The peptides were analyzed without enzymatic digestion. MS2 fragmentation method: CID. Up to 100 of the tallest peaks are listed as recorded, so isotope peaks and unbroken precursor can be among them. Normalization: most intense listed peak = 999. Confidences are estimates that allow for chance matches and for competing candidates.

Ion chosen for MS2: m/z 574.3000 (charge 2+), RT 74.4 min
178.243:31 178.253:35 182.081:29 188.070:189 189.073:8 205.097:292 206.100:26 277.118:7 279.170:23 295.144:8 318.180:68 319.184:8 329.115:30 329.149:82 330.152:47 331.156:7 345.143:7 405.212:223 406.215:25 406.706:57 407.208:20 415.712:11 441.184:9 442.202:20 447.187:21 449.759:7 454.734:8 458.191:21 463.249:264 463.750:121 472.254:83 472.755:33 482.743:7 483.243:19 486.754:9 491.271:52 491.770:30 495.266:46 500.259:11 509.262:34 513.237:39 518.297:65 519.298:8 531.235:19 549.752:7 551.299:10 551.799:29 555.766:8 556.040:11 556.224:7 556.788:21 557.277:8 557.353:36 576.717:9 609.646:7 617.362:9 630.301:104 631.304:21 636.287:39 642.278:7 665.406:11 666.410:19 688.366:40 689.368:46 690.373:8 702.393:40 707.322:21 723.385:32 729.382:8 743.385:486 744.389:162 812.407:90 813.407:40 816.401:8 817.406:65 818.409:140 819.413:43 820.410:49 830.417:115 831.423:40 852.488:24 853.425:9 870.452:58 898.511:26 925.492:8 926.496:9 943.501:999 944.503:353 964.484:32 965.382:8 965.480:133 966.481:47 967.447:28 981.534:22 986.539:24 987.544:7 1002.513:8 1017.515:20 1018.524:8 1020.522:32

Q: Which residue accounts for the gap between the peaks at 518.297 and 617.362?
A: A gap of 99.065 fits valine (V), residue mass 99.068.

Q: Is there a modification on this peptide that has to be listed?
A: No, nothing to report.

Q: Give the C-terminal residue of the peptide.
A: W = tryptophan.

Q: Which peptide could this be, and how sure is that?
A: RMNEVISLW
Assignment confidence: 0.99

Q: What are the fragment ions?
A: 205.097: y1, 206.100: y1 M+1, 318.180: y2, 319.184: y2 M+1, 405.212: y3, 406.215: y3 M+1, 406.706: b7-H2O 2+, 407.208: b7-H2O 2+ M+1, 415.712: b7 2+, 463.249: b8-H2O 2+, 463.750: b8-H2O 2+ M+1, 472.254: b8 2+, 472.755: b8 2+ M+1, 518.297: y4, 519.298: y4 M+1, 531.235: b4, 617.362: y5, 630.301: b5, 631.304: b5 M+1, 743.385: b6, 744.389: b6 M+1, 812.407: b7-H2O, 813.407: b7-H2O M+1, 830.417: b7, 831.423: b7 M+1, 925.492: b8-H2O, 926.496: b8-H2O M+1, 943.501: b8, 944.503: b8 M+1
Likely also present: YTELEAIM[+15.9949]Y/2 at m/z 574.76, with 182.081: y1, 329.115: y2, 442.202: y3, 513.237: y4, 636.287: b5, 642.278: y5, 707.322: b6, 820.410: b7, 967.447: b8